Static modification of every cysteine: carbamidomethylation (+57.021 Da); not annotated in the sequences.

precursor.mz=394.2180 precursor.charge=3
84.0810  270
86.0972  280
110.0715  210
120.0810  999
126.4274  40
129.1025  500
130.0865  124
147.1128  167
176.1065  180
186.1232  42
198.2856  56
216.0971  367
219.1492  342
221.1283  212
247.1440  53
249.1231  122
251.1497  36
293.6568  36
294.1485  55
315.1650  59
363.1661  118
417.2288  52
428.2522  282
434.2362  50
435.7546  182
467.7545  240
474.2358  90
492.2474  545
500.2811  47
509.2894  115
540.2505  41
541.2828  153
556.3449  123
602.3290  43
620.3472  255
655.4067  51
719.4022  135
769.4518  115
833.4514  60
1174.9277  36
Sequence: VFTNVKPTM[+15.9949]K
Est. probability: 99%
Alternative assignments: none found
Mass error: -0.0 ppm; Matched intensity: 84%; Cleavages seen: 8 of 9; Residues whose order the peaks leave open: P7-T8
Identified fragments:
- immonium K-NH3, 84.0810
- immonium F, 120.0810
- y1-H2O, 129.1025
- y1-NH3, 130.0865
- y1, 147.1128
- int TN, 216.0971
- a2, 219.1492
- int FT-CO, 221.1283
- b2, 247.1440
- int FT, 249.1231
- y2, 294.1485
- int TNV, 315.1650
- int FTN, 363.1661
- y7^2, 417.2288
- y4-CH4SO, 428.2522
- y8-CH4SO^2, 435.7546
- y8^2, 467.7545
- y4-H2O, 474.2358
- y4, 492.2474
- y9-CH4SO^2, 509.2894
- y9^2, 541.2828
- y5-CH4SO, 556.3449
- y5-H2O, 602.3290
- y5, 620.3472
- y6, 719.4022
- y7-CH4SO, 769.4518
- y7, 833.4514

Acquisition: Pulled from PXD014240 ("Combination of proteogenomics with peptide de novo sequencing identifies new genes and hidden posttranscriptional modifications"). Biological source: Sordaria macrospora. The sample: strain: R19027 (wild type); genotype: wild type; genome: PRJNA391581; material: mycelium; time: 7 days; medium: BMM liquid medium; method: trypsin digestion, pH 8. enzyme=trypsin.